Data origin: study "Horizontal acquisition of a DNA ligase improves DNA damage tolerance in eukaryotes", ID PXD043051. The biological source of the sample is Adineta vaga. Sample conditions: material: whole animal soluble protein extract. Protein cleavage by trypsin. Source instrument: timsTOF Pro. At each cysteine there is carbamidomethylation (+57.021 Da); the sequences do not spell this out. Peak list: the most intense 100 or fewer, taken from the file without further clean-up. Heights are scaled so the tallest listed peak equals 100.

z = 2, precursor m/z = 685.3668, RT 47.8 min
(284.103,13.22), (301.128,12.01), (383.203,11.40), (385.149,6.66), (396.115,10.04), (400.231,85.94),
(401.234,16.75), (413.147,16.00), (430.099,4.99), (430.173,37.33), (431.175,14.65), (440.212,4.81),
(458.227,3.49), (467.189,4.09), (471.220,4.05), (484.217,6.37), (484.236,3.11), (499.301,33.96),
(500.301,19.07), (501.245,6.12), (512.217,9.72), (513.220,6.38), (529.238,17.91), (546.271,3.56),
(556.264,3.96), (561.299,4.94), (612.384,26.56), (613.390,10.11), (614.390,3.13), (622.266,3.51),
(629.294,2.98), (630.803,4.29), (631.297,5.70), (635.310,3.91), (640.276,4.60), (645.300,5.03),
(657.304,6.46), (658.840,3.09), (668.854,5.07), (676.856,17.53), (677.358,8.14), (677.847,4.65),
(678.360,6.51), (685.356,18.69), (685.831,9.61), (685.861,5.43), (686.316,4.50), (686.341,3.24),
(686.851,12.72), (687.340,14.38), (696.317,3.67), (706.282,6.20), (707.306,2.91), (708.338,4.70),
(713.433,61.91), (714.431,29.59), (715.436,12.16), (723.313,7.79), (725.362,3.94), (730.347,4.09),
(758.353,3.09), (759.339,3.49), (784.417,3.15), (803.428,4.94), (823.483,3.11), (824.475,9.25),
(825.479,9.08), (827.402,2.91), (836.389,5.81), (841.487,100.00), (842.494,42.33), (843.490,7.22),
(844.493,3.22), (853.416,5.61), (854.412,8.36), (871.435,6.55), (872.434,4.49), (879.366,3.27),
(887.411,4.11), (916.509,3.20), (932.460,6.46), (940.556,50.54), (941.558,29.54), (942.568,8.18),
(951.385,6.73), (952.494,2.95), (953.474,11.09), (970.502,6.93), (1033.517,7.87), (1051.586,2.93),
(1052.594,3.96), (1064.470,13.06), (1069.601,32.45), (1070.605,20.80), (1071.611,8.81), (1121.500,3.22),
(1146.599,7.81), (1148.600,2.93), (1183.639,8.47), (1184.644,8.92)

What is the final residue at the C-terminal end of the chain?
Residue: arginine (R).

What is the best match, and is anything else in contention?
{"WNEVQTLVPQR": 0.99}

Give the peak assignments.
y7 at 841.487, y3 at 400.231, y6 at 713.433, y8 at 940.556, y7+i at 842.494, b3 at 430.173, y4 at 499.301, y9 at 1069.601, y6+i at 714.431, y8+i at 941.558, y5 at 612.384, y9+i at 1070.605, y4+i at 500.301, b4 at 529.238, precursor-NH3(2+) at 676.856, y3+i at 401.234, b3-NH3 at 413.147, b3+i at 431.175, b2-NH3 at 284.103, y6+2i at 715.436, b2 at 301.128, y3-NH3 at 383.203, b8-NH3 at 953.474, y5+i at 613.390, b4-NH3 at 512.217, y7-NH3 at 824.475, y7-NH3+i at 825.479, y10+i at 1184.644, y9+2i at 1071.611, y10 at 1183.639, b7-NH3 at 854.412, y8+2i at 942.568, precursor-NH3(2+)+i at 677.358, y7+2i at 843.490, b8 at 970.502, b7 at 871.435, b5 at 657.304, b4-NH3+i at 513.220, a4 at 501.245, b7-H2O at 853.416, b5-NH3 at 640.276, b7+i at 872.434, internal NEVQ at 471.220, y9-NH3 at 1052.594, internal EVQT at 458.227, y7+3i at 844.493, y5+2i at 614.390, y7-H2O at 823.483, b6 at 758.353, b8-H2O at 952.494, y9-H2O at 1051.586

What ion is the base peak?
Identity of m/z 841.487: y7 - the last 7 residues (QTLVPQR), charge 1+.

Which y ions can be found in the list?
y3, y4, y5, y6, y7, y8, y9 and y10.

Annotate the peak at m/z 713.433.
Peak at m/z 713.433, assigned y6: the last 6 residues (TLVPQR), charge 1+.